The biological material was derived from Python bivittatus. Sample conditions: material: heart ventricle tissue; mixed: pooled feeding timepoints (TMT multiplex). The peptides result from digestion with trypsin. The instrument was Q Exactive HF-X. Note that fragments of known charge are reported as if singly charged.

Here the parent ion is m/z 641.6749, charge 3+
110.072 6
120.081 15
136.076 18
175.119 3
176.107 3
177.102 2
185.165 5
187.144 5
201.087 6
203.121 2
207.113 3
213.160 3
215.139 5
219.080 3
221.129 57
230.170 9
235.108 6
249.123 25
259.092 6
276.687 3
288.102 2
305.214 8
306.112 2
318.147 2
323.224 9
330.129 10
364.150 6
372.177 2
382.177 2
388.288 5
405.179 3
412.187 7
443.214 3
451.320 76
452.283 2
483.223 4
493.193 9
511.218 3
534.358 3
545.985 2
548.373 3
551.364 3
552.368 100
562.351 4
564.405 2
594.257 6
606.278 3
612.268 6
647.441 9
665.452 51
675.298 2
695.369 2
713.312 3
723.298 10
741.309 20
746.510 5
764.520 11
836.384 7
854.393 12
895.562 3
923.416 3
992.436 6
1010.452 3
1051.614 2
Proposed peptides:
  TFYAEEISSMVLTK(+304.21) - 99%
Mods: a TMTpro tag on K14
Elemental formula: C81[13C]7H140N16[15N]2O27S
Mass error: -0.1 ppm
Share of listed intensity explained: 89%
Source protein: Heat shock cognate 71 kDa protein-like (LOC103059585, A0A9F2WEE5)
Protein's organism: Python bivittatus
Measured neutral mass: 1922.003 Da
Stretches of unproven order: T1-F2
Annotated peaks:
- 552.368: y2
- 451.320: y1
- 221.129: a2
- 665.452: y3
- 249.123: b2
- 741.309: b6
- 136.076: immonium Y
- 120.081: immonium F
- 854.393: b7
- 764.520: y4
- 723.298: b6-H2O
- 330.129: AEE internal
- 647.441: y3-H2O
- 493.193: YAEE internal
- 305.214: intact tag
- 412.187: b3
- 836.384: b7-H2O
- 201.087: AE internal
- 235.108: YA internal
- 259.092: EE internal
- 364.150: YAE internal
- 594.257: b5-H2O
- 612.268: b5
- 746.510: y4-H2O
- 185.165: VL-CO internal
- 187.144: LT-CO internal
- 215.139: LT internal
- 483.223: b4
- 923.416: b8-H2O
- 443.214: AEEI internal
- 534.358: y2-H2O
- 1010.452: b9-H2O
- 207.113: YA-CO internal
- 213.160: VL internal
- 895.562: y5
- 405.179: SSMV internal
- 511.218: FYAE internal
- 219.080: SM internal
- 713.312: a6
- 276.687: y2++
- 1051.614: y7-H2O
- 306.112: SSM internal
- 382.177: FYA internal
- 288.102: SSM-H2O internal
- 372.177: EEI internal
- 318.147: SMV internal